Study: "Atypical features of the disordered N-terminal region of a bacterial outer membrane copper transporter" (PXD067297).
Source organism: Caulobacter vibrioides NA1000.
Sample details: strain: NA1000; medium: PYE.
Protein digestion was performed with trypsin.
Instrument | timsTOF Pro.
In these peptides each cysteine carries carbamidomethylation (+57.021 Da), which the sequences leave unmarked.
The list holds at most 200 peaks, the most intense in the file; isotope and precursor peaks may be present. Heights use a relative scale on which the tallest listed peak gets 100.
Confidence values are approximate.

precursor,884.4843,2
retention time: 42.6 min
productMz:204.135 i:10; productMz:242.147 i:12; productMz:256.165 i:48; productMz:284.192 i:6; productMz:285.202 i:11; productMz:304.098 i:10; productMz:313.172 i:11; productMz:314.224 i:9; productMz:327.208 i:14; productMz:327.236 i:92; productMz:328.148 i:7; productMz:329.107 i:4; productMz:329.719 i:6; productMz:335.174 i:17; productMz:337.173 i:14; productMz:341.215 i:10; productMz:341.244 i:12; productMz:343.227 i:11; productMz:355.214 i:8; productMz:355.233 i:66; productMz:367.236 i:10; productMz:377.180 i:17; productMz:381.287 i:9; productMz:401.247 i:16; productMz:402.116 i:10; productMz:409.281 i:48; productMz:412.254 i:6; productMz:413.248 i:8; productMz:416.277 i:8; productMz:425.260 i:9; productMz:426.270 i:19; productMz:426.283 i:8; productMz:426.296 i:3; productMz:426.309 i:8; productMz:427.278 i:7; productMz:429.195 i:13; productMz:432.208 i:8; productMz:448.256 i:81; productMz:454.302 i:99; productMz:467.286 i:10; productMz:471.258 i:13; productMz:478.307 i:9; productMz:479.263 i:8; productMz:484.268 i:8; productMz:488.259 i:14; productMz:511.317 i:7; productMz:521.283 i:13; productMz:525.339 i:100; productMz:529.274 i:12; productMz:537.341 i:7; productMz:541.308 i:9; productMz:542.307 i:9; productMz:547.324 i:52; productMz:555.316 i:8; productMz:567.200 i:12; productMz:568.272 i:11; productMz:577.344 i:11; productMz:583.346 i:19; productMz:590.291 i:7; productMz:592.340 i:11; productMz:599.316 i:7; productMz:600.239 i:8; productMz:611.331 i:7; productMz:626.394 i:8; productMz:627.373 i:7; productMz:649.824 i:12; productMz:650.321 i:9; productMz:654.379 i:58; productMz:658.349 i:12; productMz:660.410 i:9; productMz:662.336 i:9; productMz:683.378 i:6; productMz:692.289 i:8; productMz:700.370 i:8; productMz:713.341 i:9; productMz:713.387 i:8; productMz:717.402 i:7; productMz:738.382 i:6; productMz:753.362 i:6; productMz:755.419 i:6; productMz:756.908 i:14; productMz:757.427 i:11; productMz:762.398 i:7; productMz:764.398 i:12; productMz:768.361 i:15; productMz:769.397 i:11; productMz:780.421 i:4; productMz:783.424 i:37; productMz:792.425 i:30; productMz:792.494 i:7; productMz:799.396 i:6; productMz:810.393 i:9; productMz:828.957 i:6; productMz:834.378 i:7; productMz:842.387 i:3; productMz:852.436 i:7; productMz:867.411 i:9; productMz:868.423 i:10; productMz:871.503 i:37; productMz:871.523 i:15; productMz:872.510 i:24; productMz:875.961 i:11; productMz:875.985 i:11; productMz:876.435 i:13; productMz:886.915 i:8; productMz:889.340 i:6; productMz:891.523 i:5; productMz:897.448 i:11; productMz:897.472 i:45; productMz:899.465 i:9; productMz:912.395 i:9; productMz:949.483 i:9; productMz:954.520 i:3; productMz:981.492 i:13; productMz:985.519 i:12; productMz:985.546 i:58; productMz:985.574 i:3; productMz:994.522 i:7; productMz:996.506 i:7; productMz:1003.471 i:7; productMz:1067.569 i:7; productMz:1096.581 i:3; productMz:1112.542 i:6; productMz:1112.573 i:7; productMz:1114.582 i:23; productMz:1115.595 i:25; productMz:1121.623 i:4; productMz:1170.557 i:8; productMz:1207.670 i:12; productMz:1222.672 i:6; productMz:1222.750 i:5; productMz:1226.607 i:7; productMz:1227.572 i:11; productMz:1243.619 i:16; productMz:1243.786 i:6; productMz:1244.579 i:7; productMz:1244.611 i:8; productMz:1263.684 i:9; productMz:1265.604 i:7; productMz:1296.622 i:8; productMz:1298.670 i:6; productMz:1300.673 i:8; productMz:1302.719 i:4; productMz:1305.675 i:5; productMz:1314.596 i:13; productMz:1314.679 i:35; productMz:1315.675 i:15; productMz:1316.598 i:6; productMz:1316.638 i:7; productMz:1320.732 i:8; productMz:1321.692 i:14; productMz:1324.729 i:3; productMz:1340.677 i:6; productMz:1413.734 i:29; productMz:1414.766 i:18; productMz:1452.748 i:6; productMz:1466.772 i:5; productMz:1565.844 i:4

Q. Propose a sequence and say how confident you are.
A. LAAVVAEENPNLVLMGK (confidence 99%)

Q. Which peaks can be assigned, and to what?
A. 204.135 y2; 242.147 internal-AAV; 256.165 b3; 327.236 a4; 335.174 y3; 341.215 internal-AAVV; 355.233 b4; 426.309 a5; 429.195 internal-VAEE; 448.256 y4; 454.302 b5; 525.339 b6; 537.341 internal-PNLVL; 547.324 y5; 654.379 b7; 660.410 y6; 756.908 y14²⁺; 757.427 y7-NH3; 783.424 b8; 792.425 y15²⁺; 871.503 y8; 872.510 y8+i; 875.985 parent-NH3²⁺; 897.472 b9; 985.546 y9; 994.522 b10; 1096.581 y10-H2O; 1114.582 y10; 1115.595 y10+i; 1226.607 y11-NH3; 1243.619 y11; 1244.611 y11+i; 1302.719 b13-H2O; 1314.679 y12; 1315.675 y12+i; 1320.732 b13; 1413.734 y13; 1565.844 y15-H2O

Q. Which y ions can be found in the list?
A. y2, y3, y4, y5, y6, y8, y9, y10, y11, y12, y13, y14 and y15.

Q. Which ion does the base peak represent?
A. The peak at m/z 525.339 is b6: the first 6 residues (LAAVVA), charge 1+.

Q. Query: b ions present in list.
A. b3, b4, b5, b6, b7, b8, b9, b10 and b13.

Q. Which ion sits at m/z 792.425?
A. The ion observed at m/z 792.425 is y15²⁺. It represents the last 15 residues (AVVAEENPNLVLMGK), charge 2+.